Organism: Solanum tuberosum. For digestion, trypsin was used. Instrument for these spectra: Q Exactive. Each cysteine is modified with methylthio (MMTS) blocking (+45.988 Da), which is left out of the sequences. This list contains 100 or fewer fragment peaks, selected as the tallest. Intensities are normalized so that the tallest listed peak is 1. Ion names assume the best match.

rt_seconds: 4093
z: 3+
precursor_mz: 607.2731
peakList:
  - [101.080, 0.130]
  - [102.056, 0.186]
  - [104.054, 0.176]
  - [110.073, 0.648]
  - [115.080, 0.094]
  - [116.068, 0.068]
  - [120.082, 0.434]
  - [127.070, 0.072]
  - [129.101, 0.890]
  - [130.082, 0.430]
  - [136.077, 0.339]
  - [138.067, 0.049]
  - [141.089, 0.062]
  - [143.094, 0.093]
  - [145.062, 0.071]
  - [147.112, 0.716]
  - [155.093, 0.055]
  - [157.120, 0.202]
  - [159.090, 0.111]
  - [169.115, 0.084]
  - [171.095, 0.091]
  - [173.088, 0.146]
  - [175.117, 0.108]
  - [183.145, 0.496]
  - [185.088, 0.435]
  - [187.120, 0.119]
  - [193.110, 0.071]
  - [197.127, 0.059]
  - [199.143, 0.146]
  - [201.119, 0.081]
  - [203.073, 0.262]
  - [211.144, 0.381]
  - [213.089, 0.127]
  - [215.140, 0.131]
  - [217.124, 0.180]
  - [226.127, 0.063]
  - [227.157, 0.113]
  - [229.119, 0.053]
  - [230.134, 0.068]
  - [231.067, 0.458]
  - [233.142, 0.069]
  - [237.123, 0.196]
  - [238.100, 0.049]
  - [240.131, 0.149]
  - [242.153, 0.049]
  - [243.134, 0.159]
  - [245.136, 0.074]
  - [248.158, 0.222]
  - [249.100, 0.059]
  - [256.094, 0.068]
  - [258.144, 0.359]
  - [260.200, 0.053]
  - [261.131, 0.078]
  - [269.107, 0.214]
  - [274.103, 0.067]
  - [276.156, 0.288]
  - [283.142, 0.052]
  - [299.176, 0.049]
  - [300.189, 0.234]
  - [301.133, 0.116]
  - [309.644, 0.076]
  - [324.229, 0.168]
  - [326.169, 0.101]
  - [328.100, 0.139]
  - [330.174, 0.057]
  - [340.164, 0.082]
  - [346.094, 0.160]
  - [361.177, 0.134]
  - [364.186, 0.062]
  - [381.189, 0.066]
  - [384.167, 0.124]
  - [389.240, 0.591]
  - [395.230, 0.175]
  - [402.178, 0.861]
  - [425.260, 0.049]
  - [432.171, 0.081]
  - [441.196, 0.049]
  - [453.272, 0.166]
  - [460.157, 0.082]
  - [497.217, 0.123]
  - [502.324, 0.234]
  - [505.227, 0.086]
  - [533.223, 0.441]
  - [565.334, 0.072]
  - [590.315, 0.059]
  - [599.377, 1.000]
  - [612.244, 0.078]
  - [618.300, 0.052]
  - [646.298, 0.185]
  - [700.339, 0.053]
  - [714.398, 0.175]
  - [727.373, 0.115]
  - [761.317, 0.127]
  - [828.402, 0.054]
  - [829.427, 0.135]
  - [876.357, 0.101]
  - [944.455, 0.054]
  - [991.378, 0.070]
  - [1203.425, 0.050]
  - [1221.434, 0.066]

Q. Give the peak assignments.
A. 599.377 = y5, 129.101 = y1-18, 402.178 = b3, 147.112 = y1, 110.073 = imm(H), 389.240 = y3, 533.223 = b4, 211.144 = int(PI), 258.144 = y2-18, 136.077 = imm(Y), 276.156 = y2, 502.324 = y4, 300.189 = y5^2, 269.107 = int(HM), 237.123 = a2, 102.056 = imm(E), 646.298 = b5, 104.054 = imm(M), 714.398 = y6, 324.229 = int(PIL), 453.272 = int(PILE), 243.134 = int(LE), 829.427 = y7, 215.140 = int(LE-28), 761.317 = b6, 213.089 = int(DP), 384.167 = b3-18, 497.217 = int(HMID), 326.169 = int(DPI), 876.357 = b7, 432.171 = int(YHM), 991.378 = b8, 1221.434 = b10, 944.455 = y8, 229.119 = int(ID), 1203.425 = b10-18, 441.196 = int(DDPI)

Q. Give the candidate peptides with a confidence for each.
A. TYHMIDDDDDPILEK
Conf.: high, 99%
Other contenders: -